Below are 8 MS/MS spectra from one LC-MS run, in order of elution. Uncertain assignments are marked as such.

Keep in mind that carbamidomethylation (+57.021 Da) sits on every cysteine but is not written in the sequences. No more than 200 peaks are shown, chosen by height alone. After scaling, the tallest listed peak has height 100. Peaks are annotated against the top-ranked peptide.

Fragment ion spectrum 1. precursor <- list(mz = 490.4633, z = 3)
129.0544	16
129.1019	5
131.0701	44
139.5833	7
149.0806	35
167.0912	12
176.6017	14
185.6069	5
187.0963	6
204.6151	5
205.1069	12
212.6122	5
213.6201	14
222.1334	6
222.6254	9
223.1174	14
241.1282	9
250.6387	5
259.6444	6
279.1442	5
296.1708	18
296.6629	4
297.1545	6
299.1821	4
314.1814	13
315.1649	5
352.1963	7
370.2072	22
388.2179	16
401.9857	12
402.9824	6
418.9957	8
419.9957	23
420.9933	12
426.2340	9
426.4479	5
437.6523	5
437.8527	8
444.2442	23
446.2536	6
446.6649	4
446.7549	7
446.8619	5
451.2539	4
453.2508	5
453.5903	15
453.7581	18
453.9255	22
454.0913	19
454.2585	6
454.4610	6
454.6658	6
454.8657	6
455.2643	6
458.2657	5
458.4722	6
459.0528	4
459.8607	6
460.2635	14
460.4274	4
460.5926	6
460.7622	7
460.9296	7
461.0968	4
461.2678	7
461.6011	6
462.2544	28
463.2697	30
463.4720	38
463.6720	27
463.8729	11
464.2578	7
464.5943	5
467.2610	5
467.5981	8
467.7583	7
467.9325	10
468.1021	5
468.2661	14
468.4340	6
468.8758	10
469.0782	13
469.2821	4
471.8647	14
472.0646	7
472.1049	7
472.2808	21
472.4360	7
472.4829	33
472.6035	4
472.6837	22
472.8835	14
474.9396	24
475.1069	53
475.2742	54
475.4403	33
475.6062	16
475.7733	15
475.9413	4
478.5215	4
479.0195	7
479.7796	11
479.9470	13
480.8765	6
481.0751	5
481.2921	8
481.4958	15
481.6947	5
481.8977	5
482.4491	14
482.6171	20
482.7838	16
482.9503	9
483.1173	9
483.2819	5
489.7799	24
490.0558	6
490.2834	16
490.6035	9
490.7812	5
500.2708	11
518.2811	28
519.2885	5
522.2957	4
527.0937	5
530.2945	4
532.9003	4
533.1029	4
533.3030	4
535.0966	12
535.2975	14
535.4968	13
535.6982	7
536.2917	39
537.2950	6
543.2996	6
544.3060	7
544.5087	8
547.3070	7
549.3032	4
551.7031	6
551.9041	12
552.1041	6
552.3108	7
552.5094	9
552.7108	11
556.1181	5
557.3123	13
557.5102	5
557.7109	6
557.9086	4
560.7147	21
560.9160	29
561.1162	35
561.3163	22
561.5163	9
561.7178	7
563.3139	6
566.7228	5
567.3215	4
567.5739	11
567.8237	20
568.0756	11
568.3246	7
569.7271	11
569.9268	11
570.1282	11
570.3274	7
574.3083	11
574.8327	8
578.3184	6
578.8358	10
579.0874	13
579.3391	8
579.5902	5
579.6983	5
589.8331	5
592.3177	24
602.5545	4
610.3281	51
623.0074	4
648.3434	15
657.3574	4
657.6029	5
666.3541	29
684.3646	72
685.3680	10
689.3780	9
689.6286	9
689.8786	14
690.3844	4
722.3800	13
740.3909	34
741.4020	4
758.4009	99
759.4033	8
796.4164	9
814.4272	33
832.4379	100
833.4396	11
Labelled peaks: none made
Matches: unknown

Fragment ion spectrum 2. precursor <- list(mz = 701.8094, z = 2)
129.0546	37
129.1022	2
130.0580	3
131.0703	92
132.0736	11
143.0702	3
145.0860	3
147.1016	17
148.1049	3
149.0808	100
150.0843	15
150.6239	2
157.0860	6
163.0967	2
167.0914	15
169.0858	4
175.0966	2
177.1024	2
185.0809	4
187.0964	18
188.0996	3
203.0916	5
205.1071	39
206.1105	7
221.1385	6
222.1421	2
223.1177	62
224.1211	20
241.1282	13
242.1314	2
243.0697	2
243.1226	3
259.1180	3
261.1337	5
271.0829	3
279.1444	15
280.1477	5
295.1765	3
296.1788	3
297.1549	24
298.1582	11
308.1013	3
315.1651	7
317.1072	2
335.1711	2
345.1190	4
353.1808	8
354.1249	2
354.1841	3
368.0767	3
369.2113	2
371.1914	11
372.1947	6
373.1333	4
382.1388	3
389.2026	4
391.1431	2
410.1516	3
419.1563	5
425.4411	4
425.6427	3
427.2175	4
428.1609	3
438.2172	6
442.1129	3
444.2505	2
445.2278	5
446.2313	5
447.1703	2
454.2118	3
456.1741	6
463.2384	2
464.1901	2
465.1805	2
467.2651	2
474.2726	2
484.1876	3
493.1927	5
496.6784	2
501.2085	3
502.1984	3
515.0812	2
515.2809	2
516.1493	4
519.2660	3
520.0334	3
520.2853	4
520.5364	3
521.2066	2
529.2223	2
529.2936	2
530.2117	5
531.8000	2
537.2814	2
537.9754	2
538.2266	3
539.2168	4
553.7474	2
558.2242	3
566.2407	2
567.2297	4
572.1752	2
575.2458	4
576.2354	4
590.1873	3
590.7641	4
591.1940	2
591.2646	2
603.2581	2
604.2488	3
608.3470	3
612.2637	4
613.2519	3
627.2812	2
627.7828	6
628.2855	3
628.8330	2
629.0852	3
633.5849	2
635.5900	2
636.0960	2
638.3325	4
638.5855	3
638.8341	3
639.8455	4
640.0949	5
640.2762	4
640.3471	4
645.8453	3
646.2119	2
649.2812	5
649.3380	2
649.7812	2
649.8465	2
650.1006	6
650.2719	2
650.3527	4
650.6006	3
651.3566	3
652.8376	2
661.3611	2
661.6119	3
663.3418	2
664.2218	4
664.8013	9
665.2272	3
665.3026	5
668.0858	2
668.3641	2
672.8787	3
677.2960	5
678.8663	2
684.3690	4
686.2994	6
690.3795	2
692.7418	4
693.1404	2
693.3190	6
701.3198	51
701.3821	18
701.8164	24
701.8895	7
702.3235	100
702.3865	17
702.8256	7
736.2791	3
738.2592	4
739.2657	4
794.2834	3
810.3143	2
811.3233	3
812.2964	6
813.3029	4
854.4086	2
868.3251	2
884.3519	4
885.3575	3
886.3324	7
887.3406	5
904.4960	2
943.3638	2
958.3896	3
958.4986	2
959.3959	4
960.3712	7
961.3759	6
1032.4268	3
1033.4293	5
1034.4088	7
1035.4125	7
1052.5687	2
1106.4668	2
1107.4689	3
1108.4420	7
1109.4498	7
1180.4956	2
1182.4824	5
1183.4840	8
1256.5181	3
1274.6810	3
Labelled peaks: none made
Matches: unknown

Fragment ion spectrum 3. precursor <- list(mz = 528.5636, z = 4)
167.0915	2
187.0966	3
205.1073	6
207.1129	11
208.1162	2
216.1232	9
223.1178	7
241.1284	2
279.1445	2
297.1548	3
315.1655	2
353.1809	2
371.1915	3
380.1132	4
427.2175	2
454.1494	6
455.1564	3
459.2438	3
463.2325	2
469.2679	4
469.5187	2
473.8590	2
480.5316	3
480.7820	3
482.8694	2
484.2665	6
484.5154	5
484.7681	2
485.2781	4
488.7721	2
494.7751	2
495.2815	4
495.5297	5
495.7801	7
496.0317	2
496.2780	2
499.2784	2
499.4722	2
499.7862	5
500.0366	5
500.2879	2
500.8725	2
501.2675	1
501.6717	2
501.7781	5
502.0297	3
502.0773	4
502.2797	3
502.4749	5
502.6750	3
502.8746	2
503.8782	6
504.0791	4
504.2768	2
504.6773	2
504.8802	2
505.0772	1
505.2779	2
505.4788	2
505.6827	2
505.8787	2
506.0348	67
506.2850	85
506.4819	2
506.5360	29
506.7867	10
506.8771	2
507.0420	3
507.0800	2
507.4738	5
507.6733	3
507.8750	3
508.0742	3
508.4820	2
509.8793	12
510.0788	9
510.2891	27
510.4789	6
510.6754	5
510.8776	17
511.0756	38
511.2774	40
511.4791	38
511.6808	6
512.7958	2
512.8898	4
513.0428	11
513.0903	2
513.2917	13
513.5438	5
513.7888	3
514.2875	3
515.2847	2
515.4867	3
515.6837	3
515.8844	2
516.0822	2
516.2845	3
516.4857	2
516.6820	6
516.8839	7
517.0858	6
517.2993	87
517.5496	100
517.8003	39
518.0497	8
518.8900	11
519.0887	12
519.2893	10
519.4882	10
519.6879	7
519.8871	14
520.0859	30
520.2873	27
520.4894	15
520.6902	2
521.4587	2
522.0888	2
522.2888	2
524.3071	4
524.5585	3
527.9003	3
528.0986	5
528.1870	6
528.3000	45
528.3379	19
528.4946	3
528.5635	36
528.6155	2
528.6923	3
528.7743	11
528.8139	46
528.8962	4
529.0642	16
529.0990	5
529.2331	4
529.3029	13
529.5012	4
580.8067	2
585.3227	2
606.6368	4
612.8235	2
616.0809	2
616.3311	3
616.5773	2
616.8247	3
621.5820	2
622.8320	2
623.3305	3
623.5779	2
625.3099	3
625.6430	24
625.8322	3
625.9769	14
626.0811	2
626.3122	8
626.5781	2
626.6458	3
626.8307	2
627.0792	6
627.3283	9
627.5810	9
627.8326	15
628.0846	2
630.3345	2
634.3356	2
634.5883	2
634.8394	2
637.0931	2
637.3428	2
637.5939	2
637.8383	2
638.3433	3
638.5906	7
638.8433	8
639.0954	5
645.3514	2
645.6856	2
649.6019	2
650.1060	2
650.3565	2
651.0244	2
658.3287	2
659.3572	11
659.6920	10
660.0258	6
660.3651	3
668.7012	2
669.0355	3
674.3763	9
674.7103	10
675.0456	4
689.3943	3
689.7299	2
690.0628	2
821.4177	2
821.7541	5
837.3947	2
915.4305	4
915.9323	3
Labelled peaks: none made
Matches: no peptide assigned

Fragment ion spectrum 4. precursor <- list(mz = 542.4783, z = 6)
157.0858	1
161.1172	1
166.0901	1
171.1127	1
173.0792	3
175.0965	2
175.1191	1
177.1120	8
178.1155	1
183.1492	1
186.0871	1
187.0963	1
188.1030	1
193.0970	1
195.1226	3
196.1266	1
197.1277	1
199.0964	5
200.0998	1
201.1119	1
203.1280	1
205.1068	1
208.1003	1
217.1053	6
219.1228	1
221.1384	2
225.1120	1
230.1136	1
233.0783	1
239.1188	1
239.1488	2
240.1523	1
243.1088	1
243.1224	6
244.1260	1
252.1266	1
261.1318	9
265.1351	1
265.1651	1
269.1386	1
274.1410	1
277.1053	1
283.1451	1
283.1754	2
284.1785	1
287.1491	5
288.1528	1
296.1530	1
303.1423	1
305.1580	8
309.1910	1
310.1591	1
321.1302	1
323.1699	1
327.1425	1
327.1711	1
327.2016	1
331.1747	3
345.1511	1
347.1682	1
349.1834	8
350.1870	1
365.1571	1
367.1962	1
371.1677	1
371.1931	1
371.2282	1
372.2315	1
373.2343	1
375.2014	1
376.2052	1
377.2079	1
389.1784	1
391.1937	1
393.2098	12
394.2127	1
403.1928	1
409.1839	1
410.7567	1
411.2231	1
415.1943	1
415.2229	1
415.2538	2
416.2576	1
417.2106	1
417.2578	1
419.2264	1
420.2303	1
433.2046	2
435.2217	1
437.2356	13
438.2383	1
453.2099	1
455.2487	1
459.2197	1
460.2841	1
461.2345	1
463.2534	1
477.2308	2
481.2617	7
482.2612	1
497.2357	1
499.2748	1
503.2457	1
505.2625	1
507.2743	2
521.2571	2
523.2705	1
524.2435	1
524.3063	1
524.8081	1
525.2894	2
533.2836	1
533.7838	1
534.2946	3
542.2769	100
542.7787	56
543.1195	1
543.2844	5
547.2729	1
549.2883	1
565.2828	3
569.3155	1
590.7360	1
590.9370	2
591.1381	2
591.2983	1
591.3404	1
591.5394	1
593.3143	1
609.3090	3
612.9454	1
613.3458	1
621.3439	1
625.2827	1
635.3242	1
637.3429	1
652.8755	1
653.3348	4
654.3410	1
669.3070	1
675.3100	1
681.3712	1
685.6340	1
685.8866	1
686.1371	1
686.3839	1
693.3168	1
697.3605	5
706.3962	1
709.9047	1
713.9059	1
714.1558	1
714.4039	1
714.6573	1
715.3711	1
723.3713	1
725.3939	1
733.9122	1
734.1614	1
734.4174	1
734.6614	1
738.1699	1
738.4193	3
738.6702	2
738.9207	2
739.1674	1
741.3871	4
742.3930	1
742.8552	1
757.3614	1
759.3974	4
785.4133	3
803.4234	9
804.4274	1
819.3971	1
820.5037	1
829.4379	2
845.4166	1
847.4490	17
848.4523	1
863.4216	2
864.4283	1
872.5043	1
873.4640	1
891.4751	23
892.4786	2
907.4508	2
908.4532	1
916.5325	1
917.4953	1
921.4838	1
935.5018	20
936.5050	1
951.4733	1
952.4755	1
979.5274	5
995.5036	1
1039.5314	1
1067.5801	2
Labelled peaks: none made
Matches: no confident match

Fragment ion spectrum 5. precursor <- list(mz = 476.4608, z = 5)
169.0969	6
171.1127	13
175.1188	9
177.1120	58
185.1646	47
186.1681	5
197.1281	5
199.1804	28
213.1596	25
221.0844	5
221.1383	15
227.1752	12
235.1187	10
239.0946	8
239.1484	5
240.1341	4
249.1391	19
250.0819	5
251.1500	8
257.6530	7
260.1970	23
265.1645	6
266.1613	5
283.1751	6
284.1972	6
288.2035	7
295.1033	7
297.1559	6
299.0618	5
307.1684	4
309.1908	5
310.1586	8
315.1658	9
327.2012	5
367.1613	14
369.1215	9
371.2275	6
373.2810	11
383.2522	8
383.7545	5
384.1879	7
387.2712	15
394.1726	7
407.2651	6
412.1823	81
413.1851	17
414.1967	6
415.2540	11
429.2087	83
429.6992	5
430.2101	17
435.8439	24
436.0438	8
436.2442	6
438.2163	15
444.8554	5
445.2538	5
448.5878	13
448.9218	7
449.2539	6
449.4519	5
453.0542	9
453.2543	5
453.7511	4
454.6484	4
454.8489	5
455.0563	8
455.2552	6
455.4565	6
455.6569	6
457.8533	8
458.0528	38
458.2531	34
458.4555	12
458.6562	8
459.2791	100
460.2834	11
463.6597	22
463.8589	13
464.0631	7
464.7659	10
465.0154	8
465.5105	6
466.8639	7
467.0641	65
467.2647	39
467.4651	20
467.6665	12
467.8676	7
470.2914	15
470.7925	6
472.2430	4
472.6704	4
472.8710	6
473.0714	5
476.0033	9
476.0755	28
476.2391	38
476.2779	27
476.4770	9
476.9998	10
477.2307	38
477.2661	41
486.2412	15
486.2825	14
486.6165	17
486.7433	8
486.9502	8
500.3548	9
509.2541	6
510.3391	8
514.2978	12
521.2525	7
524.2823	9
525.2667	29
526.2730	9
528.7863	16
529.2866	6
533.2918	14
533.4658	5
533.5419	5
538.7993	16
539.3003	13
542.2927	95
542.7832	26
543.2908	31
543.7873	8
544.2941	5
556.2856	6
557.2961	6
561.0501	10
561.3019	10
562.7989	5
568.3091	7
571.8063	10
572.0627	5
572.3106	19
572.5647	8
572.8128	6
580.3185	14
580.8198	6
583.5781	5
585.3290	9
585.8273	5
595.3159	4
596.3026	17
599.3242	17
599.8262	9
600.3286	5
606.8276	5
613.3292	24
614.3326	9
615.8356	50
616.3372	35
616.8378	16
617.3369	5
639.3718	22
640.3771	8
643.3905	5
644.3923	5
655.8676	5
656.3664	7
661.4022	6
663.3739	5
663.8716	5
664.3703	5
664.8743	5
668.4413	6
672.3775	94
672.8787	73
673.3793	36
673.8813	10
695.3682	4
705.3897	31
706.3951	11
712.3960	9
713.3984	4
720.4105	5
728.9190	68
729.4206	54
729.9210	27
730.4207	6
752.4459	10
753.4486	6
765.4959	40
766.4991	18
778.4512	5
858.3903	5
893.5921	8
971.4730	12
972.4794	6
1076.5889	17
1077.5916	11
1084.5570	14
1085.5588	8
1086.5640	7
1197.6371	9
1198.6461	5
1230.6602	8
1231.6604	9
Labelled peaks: none made
Matches: no peptide assigned

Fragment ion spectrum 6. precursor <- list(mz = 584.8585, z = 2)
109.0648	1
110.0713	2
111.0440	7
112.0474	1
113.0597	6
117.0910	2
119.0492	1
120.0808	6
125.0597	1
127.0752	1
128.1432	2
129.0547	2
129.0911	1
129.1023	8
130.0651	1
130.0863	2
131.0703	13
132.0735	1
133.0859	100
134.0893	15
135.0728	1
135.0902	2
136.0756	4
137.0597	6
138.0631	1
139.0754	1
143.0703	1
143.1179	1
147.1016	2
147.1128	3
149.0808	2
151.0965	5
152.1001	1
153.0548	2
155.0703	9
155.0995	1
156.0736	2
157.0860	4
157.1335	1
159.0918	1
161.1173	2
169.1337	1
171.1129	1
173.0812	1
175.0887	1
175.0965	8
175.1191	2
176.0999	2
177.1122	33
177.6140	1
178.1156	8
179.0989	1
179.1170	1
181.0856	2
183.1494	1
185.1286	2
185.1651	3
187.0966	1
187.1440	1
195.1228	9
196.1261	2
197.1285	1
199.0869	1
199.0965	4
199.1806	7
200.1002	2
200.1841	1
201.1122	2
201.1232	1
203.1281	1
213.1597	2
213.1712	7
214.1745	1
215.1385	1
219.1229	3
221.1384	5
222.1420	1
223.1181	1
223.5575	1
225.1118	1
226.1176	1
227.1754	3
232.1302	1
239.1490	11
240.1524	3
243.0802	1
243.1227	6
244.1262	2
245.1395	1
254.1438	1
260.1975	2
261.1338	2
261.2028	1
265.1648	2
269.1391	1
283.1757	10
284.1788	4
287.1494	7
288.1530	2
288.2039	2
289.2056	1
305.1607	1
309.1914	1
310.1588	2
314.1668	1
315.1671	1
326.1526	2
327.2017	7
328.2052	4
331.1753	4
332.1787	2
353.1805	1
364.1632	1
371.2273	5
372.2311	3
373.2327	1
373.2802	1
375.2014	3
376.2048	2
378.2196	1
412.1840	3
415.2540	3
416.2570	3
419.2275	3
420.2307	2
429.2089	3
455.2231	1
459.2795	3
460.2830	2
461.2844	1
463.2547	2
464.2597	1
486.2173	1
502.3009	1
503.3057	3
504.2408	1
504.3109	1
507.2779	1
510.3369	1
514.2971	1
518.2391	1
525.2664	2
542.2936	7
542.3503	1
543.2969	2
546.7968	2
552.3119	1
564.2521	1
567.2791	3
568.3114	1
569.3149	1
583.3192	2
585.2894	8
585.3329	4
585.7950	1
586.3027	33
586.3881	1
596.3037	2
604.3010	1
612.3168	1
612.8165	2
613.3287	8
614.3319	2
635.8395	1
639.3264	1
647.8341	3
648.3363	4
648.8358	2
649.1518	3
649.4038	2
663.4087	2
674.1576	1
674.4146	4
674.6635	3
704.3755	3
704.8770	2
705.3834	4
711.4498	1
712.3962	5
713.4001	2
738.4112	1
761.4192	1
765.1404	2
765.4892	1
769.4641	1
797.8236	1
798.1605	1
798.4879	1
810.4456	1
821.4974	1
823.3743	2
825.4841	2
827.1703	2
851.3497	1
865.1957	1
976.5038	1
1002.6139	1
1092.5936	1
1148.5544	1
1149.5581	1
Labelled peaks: none made
Matches: no peptide assigned

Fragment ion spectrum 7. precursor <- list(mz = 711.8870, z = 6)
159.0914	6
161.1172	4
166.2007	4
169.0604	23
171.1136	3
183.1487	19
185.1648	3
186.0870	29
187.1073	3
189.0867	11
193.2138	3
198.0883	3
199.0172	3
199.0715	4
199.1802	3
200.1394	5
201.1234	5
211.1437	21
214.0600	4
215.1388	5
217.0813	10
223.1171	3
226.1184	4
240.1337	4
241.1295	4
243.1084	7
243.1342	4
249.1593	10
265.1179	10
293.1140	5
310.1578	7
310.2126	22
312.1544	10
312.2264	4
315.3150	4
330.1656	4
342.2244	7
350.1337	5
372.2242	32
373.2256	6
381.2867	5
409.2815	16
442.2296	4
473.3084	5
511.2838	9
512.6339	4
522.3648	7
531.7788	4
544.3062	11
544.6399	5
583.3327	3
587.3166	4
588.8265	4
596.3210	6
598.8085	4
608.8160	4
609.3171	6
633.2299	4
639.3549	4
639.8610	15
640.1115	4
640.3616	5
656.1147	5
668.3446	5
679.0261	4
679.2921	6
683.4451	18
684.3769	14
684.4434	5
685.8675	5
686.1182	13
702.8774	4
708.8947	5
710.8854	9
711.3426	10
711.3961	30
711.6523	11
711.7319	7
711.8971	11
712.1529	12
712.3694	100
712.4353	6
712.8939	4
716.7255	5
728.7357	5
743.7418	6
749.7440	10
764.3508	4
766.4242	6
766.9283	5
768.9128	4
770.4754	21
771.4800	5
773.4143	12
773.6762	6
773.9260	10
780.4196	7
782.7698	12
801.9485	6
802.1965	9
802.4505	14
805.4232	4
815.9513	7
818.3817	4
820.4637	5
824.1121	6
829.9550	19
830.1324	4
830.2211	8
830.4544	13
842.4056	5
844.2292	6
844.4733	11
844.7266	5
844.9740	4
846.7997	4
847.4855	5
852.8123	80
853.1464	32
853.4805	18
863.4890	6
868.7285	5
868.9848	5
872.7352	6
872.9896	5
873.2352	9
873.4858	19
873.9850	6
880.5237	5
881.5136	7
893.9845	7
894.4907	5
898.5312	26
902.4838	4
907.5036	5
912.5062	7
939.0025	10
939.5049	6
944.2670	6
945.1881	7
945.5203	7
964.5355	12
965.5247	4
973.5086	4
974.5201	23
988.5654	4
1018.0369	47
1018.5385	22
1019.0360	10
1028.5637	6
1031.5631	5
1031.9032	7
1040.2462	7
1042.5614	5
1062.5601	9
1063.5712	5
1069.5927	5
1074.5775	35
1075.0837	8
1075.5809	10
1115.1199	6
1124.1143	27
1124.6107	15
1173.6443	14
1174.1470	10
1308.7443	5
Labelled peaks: none made
Matches: unassigned

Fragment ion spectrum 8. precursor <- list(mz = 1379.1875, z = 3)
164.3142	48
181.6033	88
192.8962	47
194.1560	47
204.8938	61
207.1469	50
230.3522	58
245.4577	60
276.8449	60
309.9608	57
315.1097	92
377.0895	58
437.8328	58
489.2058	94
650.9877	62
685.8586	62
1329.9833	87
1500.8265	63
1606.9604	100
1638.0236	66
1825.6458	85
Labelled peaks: none made
Matches: no confident match

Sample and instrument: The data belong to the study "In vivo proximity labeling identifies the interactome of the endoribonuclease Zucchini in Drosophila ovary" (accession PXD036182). The sample material stems from Drosophila melanogaster. Experimental condition: material: ovary; extract: streptavidin-enriched biotinylated peptides. Digest: trypsin. Fragmentation: HCD; instrument: Orbitrap Eclipse.